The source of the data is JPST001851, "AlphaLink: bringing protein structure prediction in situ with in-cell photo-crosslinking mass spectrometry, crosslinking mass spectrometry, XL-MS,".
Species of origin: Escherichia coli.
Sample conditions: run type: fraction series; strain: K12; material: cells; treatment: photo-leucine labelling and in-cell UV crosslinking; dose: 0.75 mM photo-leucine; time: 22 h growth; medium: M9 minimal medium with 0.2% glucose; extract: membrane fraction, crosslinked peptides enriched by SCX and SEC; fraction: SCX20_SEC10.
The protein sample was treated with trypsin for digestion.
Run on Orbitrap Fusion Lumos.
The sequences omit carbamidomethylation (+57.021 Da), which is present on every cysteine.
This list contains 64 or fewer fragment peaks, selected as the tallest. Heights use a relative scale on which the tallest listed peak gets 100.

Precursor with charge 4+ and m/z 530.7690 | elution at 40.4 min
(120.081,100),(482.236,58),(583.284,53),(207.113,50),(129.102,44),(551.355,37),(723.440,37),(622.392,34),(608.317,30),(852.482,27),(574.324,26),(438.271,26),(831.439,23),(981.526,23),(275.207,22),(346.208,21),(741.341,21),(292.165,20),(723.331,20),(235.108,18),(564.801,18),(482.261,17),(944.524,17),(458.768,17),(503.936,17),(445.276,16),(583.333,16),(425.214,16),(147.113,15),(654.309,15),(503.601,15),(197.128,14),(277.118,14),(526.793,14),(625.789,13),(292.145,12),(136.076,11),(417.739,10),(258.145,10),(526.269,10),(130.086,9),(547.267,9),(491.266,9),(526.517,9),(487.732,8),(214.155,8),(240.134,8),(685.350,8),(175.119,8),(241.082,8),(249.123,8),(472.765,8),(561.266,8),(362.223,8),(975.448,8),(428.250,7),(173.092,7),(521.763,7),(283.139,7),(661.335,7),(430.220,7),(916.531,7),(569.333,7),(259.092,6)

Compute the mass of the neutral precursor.
By the relation M = (m/z − 1.00728) × 4, M is 2119.047 Da.

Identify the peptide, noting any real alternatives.
1. QLEKGDSFSFEETALYKK: firm, 99%

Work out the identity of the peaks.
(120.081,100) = imm F,(482.236,58) = n/a,(583.284,53) = n/a,(207.113,50) = internal-SF-CO,(129.102,44) = y1-H2O,(551.355,37) = y4,(723.440,37) = y6,(622.392,34) = y5,(608.317,30) = y10 2+,(852.482,27) = y7,(574.324,26) = n/a,(438.271,26) = y3,(831.439,23) = n/a,(981.526,23) = y8,(275.207,22) = y2,(346.208,21) = n/a,(741.341,21) = b7-NH3,(292.165,20) = internal-YK,(723.331,20) = n/a,(235.108,18) = internal-SF,(564.801,18) = y9 2+,(482.261,17) = b4-NH3,(944.524,17) = n/a,(458.768,17) = n/a,(503.936,17) = n/a,(445.276,16) = n/a,(583.333,16) = n/a,(425.214,16) = n/a,(147.113,15) = y1,(654.309,15) = b6-NH3,(503.601,15) = n/a,(197.128,14) = n/a,(277.118,14) = internal-FE,(526.793,14) = n/a,(625.789,13) = b11-H2O 2+,(292.145,12) = n/a,(136.076,11) = imm Y,(417.739,10) = y7-H2O 2+,(258.145,10) = internal-EK,(526.269,10) = p-H2O 4+,(130.086,9) = y1-NH3,(547.267,9) = n/a,(491.266,9) = y8 2+,(526.517,9) = p-NH3 4+,(487.732,8) = b9-H2O 2+,(214.155,8) = a2,(240.134,8) = internal-EK-H2O,(685.350,8) = n/a,(175.119,8) = n/a,(241.082,8) = internal-EE-H2O,(249.123,8) = internal-FE-CO,(472.765,8) = n/a,(561.266,8) = b10-H2O 2+,(362.223,8) = y6 2+,(975.448,8) = b9-NH3,(428.250,7) = internal-LEKG,(173.092,7) = internal-TA,(521.763,7) = n/a,(283.139,7) = n/a,(661.335,7) = n/a,(430.220,7) = n/a,(916.531,7) = n/a,(569.333,7) = n/a,(259.092,6) = internal-EE

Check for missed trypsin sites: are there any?
Missed after K4 and K17; count 2.

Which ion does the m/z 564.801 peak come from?
m/z 564.801 is due to y9 2+, that is, the last 9 residues (FEETALYKK), charge 2+.

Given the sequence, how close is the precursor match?
Compared with the calculated m/z (530.7691), the error amounts to -0.2 ppm.